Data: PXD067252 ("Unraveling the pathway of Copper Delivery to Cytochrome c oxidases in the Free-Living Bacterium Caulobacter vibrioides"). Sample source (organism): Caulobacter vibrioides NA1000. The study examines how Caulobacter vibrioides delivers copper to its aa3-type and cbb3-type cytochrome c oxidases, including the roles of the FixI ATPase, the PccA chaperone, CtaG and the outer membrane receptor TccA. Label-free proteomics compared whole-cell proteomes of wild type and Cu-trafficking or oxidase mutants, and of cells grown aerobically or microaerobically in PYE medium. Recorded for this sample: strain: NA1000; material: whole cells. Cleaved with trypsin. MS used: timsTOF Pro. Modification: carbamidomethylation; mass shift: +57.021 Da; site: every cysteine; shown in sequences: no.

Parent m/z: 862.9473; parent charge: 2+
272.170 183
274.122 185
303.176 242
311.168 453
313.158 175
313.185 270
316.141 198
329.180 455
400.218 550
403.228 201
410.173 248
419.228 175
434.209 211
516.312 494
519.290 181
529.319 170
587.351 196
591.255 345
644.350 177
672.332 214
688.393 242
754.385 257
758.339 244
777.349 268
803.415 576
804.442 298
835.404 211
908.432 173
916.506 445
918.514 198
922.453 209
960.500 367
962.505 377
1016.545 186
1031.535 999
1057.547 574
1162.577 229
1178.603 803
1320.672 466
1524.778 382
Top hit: LSQAFFDIDTALGQAK 0.99
Formula: C78H121N19O25 | Calculated monoisotopic mass: 1723.8781 Da | Intensity explained: 49% | Source protein: PBP2-family ligand-binding transcriptional regulator (CCNA_02647, A0A0H3CB49) | Position in protein: 73-88 | Organism: Caulobacter vibrioides | Observed mass: 1723.880 Da
Labelled peaks: 311.168 b_3-H2O; 329.180 b_3; 400.218 b_4; 403.228 y_4; 410.173 FFD internal; 516.312 y_5; 587.351 y_6; 688.393 y_7; 803.415 y_8; 916.506 y_9; 922.453 b_8; 1031.535 y_10; 1178.603 y_11; 1524.778 y_14